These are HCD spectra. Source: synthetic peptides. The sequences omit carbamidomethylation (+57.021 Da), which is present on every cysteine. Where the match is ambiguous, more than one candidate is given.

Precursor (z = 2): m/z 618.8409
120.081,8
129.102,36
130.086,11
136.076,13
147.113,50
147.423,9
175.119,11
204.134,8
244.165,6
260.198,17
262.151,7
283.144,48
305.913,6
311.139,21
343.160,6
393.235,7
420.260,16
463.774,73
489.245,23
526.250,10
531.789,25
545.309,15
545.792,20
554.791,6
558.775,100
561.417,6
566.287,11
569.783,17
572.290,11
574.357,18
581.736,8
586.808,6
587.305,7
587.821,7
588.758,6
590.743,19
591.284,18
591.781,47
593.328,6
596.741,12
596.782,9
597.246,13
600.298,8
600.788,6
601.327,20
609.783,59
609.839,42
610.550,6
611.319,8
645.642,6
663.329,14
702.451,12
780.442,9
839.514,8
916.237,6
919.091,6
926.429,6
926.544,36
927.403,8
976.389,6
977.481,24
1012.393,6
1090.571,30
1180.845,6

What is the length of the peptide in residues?
Its length is 10 residues.

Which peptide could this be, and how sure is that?
#1 FYSHKSNLIK (0.99)

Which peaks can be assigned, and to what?
120.08 is Imm-F, 129.10 is y1-H2O, 130.09 is y1-NH3, 136.08 is Imm-Y, 147.11 is y1, 260.20 is y2, 283.14 is a2, 311.14 is b2, 420.26 is y7++, 463.77 is y8++, 489.25 is b8++, 545.31 is y9++, 545.79 is b9++, 574.36 is y5, 609.84 is precursor-H2O++, 663.33 is b5, 702.45 is y6, 839.51 is y7, 926.54 is y8, 977.48 is b8, 1090.57 is b9